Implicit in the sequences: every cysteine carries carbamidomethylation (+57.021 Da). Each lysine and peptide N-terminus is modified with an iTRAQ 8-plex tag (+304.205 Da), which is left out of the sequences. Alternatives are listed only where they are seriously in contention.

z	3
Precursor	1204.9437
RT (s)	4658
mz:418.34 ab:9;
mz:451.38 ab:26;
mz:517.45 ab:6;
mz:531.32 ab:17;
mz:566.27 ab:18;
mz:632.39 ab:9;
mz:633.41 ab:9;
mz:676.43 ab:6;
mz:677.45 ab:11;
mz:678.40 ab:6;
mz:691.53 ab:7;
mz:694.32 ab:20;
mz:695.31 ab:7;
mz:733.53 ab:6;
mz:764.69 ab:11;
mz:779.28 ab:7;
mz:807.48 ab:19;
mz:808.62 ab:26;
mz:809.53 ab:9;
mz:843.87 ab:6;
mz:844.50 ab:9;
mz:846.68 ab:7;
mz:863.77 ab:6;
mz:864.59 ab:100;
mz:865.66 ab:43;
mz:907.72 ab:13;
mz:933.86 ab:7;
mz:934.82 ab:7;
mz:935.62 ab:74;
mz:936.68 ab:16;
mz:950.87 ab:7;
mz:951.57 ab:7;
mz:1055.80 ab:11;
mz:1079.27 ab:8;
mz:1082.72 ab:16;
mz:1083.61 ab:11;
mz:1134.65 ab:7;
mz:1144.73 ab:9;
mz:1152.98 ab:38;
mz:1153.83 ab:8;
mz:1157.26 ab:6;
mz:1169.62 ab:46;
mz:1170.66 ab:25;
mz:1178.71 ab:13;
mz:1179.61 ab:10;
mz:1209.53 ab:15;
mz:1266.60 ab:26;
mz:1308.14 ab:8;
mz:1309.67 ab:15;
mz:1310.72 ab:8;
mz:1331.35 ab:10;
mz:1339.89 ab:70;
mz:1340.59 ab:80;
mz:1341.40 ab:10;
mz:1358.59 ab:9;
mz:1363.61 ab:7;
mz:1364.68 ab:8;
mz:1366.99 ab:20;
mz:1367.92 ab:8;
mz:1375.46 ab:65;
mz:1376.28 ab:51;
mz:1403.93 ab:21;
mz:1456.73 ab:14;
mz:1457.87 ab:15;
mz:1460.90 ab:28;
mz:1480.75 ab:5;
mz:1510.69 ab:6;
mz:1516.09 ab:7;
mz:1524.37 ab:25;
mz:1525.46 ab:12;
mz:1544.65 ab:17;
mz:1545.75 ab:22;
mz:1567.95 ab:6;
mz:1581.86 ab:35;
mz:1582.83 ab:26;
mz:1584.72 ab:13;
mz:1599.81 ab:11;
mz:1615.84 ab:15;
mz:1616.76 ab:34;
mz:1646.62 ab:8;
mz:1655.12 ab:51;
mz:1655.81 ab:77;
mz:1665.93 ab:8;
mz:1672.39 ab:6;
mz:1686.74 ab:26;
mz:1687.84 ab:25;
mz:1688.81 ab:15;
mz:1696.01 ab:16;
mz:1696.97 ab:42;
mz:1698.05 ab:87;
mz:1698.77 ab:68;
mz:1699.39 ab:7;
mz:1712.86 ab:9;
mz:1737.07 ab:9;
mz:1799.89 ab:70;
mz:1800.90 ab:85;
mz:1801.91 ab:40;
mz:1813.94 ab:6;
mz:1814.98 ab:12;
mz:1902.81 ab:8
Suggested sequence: LLTM[Dioxidation]EMNPDYAAITQQM[Oxidation]LNFAGLQDK
Estimated confidence: likely, 65%
Lower-ranked matches: LLTMEM[Dioxidation]NPDYAAITQQM[Oxidation]LNFAGLQDK - long shot, 20%
The site of the modification is ambiguous.
Protein: Catechol O-methyltransferase (Comt, P22734)
Residues: 129-154
Interpreted peaks (top candidate):
864.59	y5
1800.90	b13 M+1
935.62	y6
1799.89	b13
1339.89	b20++
1375.46	b21++
1169.62	b7
865.66	y5 M+1
1152.98	b17++
1581.86	b25++
1686.74	b12
1266.60	b8 or b19++
451.38	y1
1170.66	b7 M+1
1524.37	b24++
1687.84	b12 M+1
1403.93	b22++
694.32	y3
807.48	y4
566.27	y2
531.32	b2
1544.65	b10
1082.72	y7
936.68	y6 M+1
1457.87	y10 M+1
1309.67	y9
1209.53	b18++
1615.84	b11
1456.73	y10
1178.71	y8-H2O
1584.72	y11
907.72	y13++
677.45	y3-NH3
1083.61	y7 M+1
1179.61	y8-H2O M+1
418.34	b1
632.39	b3
1712.86	y12
1364.68	b9-NH3
1079.27	b16++
1310.72	y9 M+1
950.87	b14++
1363.61	b9-H2O
695.31	y3 M+1
1813.94	y13
678.40	y3-NH3 M+1
676.43	y3-H2O

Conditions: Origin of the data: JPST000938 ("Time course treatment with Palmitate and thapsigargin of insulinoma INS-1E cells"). Organism of origin: Rattus rattus. The sample: material: INS-1E insulinoma cells; strain: INS-1E. Protease for the digest: trypsin. Setup: LTQ Orbitrap Velos, CID. Fragments were measured at unit resolution, so match them within 0.5 m/z.